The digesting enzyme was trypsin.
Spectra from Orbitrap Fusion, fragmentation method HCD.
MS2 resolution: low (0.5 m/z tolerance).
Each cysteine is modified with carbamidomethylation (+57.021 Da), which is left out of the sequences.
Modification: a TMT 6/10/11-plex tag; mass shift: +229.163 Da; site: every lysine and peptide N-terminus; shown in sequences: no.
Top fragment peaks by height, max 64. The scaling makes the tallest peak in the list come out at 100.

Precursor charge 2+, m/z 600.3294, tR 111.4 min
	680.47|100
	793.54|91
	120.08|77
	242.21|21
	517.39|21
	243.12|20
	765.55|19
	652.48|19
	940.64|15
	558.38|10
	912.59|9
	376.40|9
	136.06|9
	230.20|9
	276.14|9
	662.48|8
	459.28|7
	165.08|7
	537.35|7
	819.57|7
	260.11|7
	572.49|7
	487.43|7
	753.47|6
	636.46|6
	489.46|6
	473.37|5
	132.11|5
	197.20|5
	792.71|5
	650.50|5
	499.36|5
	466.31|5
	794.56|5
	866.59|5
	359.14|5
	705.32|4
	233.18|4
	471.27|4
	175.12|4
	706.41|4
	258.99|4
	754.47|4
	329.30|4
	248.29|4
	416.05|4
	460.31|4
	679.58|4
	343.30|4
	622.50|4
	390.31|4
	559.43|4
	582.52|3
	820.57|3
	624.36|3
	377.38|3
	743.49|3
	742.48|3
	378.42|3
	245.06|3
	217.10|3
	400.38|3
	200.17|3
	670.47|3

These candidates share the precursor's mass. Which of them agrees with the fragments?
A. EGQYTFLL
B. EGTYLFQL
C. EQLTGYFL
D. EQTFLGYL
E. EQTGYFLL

B; EGTYLFQL. b and y ions matched in the spectrum: 4 for A, 8 for B, 4 for C, 3 for D and 4 for E.

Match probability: 99%
Ions assigned: 132.11 = y1 | 517.39 = b3 | 680.47 = b4 | 793.54 = b5 | 940.64 = b6 | 242.21 = y2-H2O | 390.31 = y3-NH3 | 499.36 = b3-H2O | 662.48 = b4-H2O | 489.46 = a3 | 652.48 = a4 | 765.55 = a5 | 912.59 = a6 | 120.08 = Imm-F | 136.06 = Imm-Y | 794.56 = b5 M+1